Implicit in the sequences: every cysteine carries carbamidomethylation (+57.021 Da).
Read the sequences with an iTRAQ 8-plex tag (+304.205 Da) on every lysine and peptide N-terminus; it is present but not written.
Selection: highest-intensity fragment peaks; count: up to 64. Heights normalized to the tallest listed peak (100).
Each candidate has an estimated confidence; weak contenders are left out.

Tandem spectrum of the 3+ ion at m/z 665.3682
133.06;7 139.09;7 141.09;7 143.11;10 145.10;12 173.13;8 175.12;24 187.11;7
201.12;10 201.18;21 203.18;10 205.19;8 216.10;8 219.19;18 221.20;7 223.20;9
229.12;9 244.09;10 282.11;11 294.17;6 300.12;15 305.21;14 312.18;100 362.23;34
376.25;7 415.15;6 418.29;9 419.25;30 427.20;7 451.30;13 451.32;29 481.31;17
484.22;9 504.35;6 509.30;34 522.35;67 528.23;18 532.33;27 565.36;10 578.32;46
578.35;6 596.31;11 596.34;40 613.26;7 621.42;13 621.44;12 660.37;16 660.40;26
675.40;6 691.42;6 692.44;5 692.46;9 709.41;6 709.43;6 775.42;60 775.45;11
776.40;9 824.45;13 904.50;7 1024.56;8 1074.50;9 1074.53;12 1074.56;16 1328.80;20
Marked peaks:
* 451.32 = y1 +K
* 522.35 = y2 +A
* 621.42 = y3 +V
* 692.46 = y4 +A
* 419.25 = b1 +N
* 532.33 = b2 +I
* 660.40 = b3 +Q
* 775.42 = b4 +D
* 1074.53 = b7 +PSD
* 509.30 = y7-H2O++
* 504.35 = a2
* 415.15 = internal DPSD
* 305.21 = whole tag
Sequence: NIQDPSDLDAVAK
How sure: 99%
PTMs: only the fixed ones | Share of listed intensity explained: 32% | Backbone bonds with an ion: 9 of 12 | Protein: Family with sequence similarity 120A (FAM120A, A0ABI7WZ86) | Order not shown by the fragments: P5-D7, L8-D9

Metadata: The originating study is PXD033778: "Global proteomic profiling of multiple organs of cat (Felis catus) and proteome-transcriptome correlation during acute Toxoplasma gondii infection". The sample was sourced from Felis catus. Recorded for this sample: time: 7 days post-infection. The protease used was trypsin. The instrument in this experiment was TripleTOF 5600.